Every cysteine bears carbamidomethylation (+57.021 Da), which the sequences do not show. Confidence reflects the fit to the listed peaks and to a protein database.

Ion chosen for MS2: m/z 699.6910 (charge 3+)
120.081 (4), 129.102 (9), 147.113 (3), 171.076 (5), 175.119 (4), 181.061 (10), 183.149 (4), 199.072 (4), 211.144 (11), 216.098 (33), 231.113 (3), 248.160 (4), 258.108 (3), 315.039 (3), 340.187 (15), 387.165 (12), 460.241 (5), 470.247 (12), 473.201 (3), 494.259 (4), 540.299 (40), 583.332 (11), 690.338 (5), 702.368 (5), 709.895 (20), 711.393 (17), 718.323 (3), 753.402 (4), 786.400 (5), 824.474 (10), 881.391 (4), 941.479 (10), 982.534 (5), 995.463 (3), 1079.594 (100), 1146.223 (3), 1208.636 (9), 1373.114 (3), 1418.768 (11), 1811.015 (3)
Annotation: y1 = 175.119 | PL-CO internal = 183.149 | b2-NH3 = 199.072 | PL internal = 211.144 | b2 = 216.098 | PLE internal = 340.187 | y4 = 470.247 | b5-H2O = 473.201 | PLEPG internal = 494.259 | y10²⁺ = 540.299 | y5 = 583.332 | y13²⁺ = 709.895 | y6 = 711.393 | y14²⁺ = 753.402 | y7 = 824.474 | y18²⁺ = 941.479 | y9 = 982.534 | y10 = 1079.594 | y11 = 1208.636 | y13 = 1418.768
Match: SQSTSTSPLEPGTIQLSAHR [0.99]
Modifications: none | Mass error: +0.6 ppm | Share of listed intensity explained: 77% | Bonds covered: 11 of 19 | Protein: Putative protein MSS51 homolog, mitochondrial (MSS51, Q4VC12) | Protein positions: 310-329 | Protein's organism: Homo sapiens | Order not fixed by the main ion series: S1-Q2, S3-T6, P8-L9, G12-T13, S17-H19

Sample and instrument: Species sampled: Homo sapiens. For these spectra the fragmentation method was HCD.